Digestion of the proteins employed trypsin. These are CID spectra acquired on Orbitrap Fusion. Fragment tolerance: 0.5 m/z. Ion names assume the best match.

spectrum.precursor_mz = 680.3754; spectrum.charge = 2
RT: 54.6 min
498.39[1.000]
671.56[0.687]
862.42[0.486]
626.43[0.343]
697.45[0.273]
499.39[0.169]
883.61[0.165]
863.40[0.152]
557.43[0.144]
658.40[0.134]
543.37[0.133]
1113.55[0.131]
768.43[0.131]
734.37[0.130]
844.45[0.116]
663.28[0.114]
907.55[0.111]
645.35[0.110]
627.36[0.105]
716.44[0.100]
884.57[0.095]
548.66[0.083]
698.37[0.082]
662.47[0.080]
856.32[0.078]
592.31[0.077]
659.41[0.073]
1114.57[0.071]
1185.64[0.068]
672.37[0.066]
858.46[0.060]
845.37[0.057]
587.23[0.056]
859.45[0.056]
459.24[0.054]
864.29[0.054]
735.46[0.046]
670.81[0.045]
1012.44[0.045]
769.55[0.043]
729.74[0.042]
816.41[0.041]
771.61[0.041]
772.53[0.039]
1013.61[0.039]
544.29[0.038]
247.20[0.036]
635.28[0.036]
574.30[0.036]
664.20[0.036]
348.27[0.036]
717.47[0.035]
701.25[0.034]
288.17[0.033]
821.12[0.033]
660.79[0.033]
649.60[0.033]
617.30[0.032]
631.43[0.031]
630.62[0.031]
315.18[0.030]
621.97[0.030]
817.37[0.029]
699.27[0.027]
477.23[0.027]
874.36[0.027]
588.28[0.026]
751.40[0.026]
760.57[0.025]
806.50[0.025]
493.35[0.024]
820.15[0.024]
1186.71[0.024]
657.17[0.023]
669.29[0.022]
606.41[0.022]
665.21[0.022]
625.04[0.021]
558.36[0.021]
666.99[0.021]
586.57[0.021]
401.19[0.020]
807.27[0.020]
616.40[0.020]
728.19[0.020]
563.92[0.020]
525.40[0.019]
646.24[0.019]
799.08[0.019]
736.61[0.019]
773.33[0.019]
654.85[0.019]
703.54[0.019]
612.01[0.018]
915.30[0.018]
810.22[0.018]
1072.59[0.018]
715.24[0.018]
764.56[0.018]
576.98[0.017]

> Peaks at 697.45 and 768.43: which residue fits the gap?
The match is alanine (A): gap 70.98, residue mass 71.04.

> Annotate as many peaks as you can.
288.17 (y2+) | 498.39 (y4+) | 626.43 (y5+) | 697.45 (y6+) | 768.43 (y7+) | 883.61 (y8+) | 1113.55 (y10+) | 557.43 (y10++) | 247.20 (b2+) | 348.27 (b3+) | 477.23 (b4+) | 592.31 (b5+) | 663.28 (b6+) | 734.37 (b7+) | 862.42 (b8+) | 1072.59 (b10+) | 1185.64 (b11+) | 459.24 (b4-H2O+) | 574.30 (b5-H2O+) | 645.35 (b6-H2O+) | 716.44 (b7-H2O+) | 844.45 (b8-H2O+) | 635.28 (a6+) | 671.56 (p-H2O++) | 499.39 (y4+ iso1) | 627.36 (y5+ iso1) | 646.24 (b6-H2O+ iso1) | 664.20 (b6+ iso1) | 698.37 (y6+ iso1) | 717.47 (b7-H2O+ iso1) | 735.46 (b7+ iso1) | 769.55 (y7+ iso1) | 863.40 (b8+ iso1) | 884.57 (y8+ iso1) | 1114.57 (y10+ iso1) | 1186.71 (b11+ iso1)

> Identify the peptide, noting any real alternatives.
  VFTEDAAQPLLR (confidence 99%)

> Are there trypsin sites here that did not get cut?
None.

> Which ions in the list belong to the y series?
y2, y4, y5, y6, y7, y8 and y10.

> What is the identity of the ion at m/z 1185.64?
m/z 1185.64: b11+, the first 11 residues (VFTEDAAQPLL), charge 1+.

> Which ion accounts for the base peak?
The m/z 498.39 peak is y4+, meaning the last 4 residues (PLLR), charge 1+.